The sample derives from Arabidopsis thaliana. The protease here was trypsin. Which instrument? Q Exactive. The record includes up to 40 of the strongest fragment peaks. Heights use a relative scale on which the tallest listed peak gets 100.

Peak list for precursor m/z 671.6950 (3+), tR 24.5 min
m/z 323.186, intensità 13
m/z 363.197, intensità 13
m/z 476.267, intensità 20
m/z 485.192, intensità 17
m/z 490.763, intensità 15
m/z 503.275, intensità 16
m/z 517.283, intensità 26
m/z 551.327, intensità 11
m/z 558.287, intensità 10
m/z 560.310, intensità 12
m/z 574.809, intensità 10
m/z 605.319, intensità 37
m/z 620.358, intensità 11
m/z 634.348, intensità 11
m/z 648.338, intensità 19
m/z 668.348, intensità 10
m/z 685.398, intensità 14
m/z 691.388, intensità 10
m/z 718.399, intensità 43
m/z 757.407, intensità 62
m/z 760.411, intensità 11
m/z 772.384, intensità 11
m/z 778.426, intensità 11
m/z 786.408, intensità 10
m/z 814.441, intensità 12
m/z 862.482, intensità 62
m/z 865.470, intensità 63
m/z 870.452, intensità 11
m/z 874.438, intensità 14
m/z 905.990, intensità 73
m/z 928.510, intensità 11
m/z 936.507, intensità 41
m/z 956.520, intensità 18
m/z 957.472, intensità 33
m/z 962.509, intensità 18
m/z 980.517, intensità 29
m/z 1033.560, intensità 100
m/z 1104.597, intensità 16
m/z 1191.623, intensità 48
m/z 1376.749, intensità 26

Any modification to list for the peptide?
Yes. Present: carbamidomethylation on K7.

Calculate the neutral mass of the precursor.
2012.063 Da [(m/z − 1.00728) × 3].

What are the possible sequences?
1) TTSPIHK(+57.02)SAPAFIELDTK: 85%

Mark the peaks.
- y9, 1033.560
- y16^2, 905.990
- y7, 865.470
- y13^2, 757.407
- y15^2, 862.482
- y11, 1191.623
- y6, 718.399
- y8, 936.507
- y5, 605.319
- b9, 980.517
- y12, 1376.749
- y9^2, 517.283
- y4, 476.267
- b12^2, 648.338
- y17^2, 956.520
- b9-H2O, 962.509
- y10, 1104.597
- b9^2, 490.763
- internal-HK(+57.02), 323.186
- b14-H2O^2, 760.411
- internal-PIHK(+57.02)S, 620.358
- b11^2, 574.809
- internal-PIHK(+57.02)SA, 691.388

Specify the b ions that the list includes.
b9, b11 and b12.

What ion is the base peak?
m/z 1033.560: y9, the last 9 residues (PAFIELDTK), charge 1+.

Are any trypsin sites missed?
Zero missed sites.

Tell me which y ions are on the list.
y4, y5, y6, y7, y8, y9, y10, y11, y12, y13, y15, y16 and y17.